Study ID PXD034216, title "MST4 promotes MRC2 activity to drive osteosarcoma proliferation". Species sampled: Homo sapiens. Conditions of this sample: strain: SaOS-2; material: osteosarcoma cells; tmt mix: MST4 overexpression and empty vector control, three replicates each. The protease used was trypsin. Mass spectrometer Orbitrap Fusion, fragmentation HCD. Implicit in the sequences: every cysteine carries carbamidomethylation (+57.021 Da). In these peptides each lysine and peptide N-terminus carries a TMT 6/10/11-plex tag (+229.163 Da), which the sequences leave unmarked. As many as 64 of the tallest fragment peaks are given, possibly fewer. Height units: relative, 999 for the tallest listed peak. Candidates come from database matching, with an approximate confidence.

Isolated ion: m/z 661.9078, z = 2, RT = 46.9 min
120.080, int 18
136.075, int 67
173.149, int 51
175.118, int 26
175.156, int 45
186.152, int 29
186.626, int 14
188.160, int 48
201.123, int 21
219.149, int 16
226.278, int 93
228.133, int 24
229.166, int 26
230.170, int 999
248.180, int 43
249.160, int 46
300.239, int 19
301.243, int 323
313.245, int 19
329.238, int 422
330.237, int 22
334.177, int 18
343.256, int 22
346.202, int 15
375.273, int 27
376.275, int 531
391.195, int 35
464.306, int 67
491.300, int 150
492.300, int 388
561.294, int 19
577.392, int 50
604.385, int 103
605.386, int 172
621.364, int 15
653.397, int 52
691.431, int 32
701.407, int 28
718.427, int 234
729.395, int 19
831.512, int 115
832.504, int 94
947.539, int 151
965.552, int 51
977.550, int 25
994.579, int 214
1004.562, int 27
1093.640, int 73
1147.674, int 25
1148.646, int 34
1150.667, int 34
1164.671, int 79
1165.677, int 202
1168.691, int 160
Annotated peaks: 376.275: y1, 491.300: y2, 604.385: y3, 718.427: y4, 831.512: y5, 994.579: y6, 329.238: b1, 492.300: b2, 605.386: b3, 832.504: b5, 947.539: b6, 977.550: y6-NH3, 301.243: a1, 464.306: a2, 577.392: a3, 653.397: p-NH3++, 228.133: int(IN), 391.195: int(YIN), 136.075: immonium Y, 230.170: cleaved tag
Shortlist: {"VYINLDK": "99%"}
Elemental formula: C56[13C]8H105N11[15N]2O16; Share of listed intensity explained: 75%; Bond coverage: 6 of 6; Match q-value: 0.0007; Protein: NADH dehydrogenase [ubiquinone] iron-sulfur protein 6, mitochondrial (NDUFS6, O75380); Protein positions: 99-105; Residues whose order the peaks leave open: none